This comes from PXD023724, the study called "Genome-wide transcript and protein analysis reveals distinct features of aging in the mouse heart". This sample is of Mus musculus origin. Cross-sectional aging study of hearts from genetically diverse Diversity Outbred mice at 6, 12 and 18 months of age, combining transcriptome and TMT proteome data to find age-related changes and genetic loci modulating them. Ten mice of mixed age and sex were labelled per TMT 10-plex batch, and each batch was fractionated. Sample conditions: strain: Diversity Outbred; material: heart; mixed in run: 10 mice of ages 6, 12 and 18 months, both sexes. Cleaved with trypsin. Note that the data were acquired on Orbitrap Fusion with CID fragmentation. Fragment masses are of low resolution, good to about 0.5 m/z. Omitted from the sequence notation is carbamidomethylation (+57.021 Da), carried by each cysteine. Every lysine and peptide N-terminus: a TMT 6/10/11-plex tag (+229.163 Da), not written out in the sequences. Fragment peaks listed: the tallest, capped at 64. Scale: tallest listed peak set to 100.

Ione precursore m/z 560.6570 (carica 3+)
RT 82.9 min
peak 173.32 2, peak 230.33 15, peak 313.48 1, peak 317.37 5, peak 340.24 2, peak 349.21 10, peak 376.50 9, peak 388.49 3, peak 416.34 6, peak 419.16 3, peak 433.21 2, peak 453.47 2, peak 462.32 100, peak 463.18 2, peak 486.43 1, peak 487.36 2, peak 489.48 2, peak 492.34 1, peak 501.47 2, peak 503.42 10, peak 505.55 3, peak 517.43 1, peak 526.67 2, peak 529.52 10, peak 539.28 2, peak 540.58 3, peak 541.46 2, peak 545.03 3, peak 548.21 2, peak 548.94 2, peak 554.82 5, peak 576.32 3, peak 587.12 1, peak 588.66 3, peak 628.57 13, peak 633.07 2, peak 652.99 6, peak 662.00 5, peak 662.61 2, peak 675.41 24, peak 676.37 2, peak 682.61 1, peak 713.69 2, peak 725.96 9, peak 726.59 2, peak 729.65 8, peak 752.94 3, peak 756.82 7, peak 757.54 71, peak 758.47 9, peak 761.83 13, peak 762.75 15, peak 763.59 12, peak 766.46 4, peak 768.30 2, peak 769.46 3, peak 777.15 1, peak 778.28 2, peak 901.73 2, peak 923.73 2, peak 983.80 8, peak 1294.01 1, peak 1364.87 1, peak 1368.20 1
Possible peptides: {"SVIVEPEGIEK + a sodium ion in place of a proton (+21.982 Da) (site open)": "high"}
Protein: Pregnancy zone protein (Pzp, Q61838) | Species: Mus musculus | Neutral mass: 1678.949 Da
Ion assignments: b1 (317.37) | y1 (376.50) | a2 (388.49) | b2 (416.34) | y6-H2O^2 (453.47) | y6^2 (462.32) | y2-H2O (487.36) | b7^2 (503.42) | y2 (505.55) | b3 (529.52) | precursor-H2O^3 (554.82) | y8^2 (576.32) | b9^2 (588.66) | b4 (628.57) | b10^2 (652.99) | y4 (675.41) | y4 M+1 (676.37) | b5 (757.54) | b5 M+1 (758.47) | y6 (923.73)